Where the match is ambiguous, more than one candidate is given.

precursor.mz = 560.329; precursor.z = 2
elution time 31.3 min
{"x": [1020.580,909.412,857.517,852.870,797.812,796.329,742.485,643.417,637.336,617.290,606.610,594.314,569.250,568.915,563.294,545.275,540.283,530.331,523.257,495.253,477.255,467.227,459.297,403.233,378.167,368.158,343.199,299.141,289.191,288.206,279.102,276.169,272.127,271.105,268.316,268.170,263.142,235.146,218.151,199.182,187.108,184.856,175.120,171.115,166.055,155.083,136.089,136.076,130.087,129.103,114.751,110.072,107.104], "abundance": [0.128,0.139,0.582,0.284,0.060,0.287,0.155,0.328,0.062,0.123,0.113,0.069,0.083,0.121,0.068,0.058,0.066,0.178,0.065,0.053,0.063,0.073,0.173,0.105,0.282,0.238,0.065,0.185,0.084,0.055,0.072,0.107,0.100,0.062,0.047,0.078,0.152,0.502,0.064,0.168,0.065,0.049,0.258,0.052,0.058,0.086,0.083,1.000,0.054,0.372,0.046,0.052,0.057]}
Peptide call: VYDVLAGLAAK (prob. 99%)
Modified residues: none | Molecular formula: C52H86N12O15 | Cleavages seen: 8 of 10 | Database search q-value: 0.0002 | Protein match: Transcriptional regulator (C3Y92_14765, A0A4P6HMG1) | Order taken from the database: G7-L8, A10-K11
Fragment matches: 136.08 imm. Y | 857.52 y9 | 235.15 a2 | 129.10 y1-H2O | 643.42 y7 | 378.17 b3 | 530.33 y6 | 459.30 y5 | 742.49 y8 | 263.14 b2 | 1020.58 y10 | 289.19 y3 | 279.10 internal-YD | 218.15 y2 | 130.09 y1-NH3 | 171.12 internal-GL

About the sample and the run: Conditions of this sample: material: cells; genotype: wild type; treatment: electron donor: ethanol; dose: 20 mM; medium: sulfate basal medium with cobalt and vitamin B12; time: mid-exponential phase. Digestion was done with trypsin. Which instrument and fragmentation? Orbitrap Exploris 480 and HCD.